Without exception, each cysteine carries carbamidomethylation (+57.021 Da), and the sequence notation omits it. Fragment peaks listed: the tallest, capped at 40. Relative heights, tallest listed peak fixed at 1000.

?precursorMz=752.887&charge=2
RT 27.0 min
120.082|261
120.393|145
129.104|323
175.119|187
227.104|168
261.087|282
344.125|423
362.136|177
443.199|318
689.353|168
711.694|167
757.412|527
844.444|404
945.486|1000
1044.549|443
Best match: METVVTSPVEGTVR, 0.99
Elemental formula: C63H109N17O23S; Calculated monoisotopic mass: 1503.7603 Da; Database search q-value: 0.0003; Measured neutral mass: 1503.759 Da; Residues the ladder does not order: M1-E2, P8-V13
What each peak is: 175.119 y1, 757.412 y7, 844.444 y8, 945.486 y9, 1044.549 y10, 261.087 b2, 362.136 b3, 344.125 b3-H2O, 443.199 b4-H2O

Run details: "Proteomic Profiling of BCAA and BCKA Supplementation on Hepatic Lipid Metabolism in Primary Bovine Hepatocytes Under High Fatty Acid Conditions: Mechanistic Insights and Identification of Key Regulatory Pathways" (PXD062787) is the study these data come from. The sample derives from Bos taurus. The study asks how extra branched-chain amino acids (BCAA) or their keto acids (BCKA) change the proteome and lipid droplet accumulation of primary bovine hepatocytes exposed to physiologically high fatty acid levels. Cells were cultured for 72 h in a serum-free medium mimicking early postpartum plasma (control) or the same medium with 33% extra BCAA or BCKA, with six biological replicates per group, and analysed by label-free quantitative proteomics. The sample: material: primary hepatocytes; treatment: BCAA supplementation (33% extra valine, leucine, isoleucine); medium: serum-free medium mimicking early postpartum plasma with 1 mM fatty acids; time: 72 h. Proteolysis was carried out with trypsin. Source instrument: Q Exactive.